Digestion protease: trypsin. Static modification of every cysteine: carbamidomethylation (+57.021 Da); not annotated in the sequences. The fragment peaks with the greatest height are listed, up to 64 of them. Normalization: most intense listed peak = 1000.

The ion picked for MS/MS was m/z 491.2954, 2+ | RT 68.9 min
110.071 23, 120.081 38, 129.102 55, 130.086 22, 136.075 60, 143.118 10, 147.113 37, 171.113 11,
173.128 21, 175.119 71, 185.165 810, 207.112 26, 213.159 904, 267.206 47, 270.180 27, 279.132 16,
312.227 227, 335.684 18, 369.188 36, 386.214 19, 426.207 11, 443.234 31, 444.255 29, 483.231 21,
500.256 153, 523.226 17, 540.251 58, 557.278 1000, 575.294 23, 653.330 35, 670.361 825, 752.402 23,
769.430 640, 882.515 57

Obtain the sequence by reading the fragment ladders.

Given a precursor m/z of 491.2954 and a charge of 2+, the neutral mass equals 980.576 Da.

y series | from C-terminus | start H2O + H+ (19.018):
y1 175.119: +156.101 = R
y3 386.214: +211.095 = a mass that would fit N + P
y4 443.234: +57.020 = G
y5 500.256: +57.022 = G
y6 557.278: +57.022 = G
y7 670.361: +113.083 = L/I
y8 769.430: +99.069 = V
y9 882.515: +113.085 = L/I
From the end of the y ladder to the whole peptide (MH+): 99.07 = V

Take a proton (1.007) as the start and read the b series from the N-terminus:
b2 213.159: +212.152 = a mass that would fit L/I + V
b3 312.227: +99.068 = V

Result: VLVLGGG<211.095>R, incomplete where a mass is shown. L is written for L/I.

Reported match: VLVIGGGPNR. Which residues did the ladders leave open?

- PN: calculated 211.096, observed 211.095
The peptide's calculated mass is 980.577 Da.

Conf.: 0.99
Peak identities: 557.28 is y6+ | 213.16 is b2+ | 670.36 is y7+ | 185.17 is a2+ | 769.43 is y8+ | 312.23 is b3+ | 500.26 is y5+ | 175.12 is y1+ | 540.25 is y6-NH3+ | 882.52 is y9+ | 369.19 is y3-NH3+ | 653.33 is y7-NH3+ | 443.23 is y4+ | 270.18 is int VIG | 752.40 is y8-NH3+ | 483.23 is y5-NH3+ | 386.21 is y3+ | 335.68 is y7++ | 171.11 is int IG | 426.21 is y4-NH3+ | 143.12 is int IG-CO